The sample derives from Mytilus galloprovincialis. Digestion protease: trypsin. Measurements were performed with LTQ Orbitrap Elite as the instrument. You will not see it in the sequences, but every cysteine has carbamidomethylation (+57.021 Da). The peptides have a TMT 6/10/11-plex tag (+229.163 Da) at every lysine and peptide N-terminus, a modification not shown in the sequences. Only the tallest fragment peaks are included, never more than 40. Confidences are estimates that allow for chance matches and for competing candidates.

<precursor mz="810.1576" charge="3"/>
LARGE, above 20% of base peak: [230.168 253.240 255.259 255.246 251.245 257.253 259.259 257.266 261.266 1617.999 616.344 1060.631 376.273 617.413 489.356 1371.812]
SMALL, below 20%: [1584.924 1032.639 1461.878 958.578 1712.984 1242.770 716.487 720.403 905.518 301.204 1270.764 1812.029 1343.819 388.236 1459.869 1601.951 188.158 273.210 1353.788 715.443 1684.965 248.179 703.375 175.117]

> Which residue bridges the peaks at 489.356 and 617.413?
For a gap of 128.057, the match is glutamine (Q), with residue mass 128.059.

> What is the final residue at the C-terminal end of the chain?
That is lysine (K).

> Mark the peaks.
y1 at 376.27; y2 at 489.36; y3 at 617.41; y6 at 958.58; b1 at 301.20; b2 at 388.24; b4 at 616.34; b5 at 703.38; b6 at 1060.63; b8 at 1270.76; b9 at 1371.81; b11 at 1584.92; b12 at 1712.98; a1 at 273.21; a6 at 1032.64; a8 at 1242.77; a9 at 1343.82; intact tag at 230.17

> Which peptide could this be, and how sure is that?
ASLDSKPLTVNQVQLK (99%)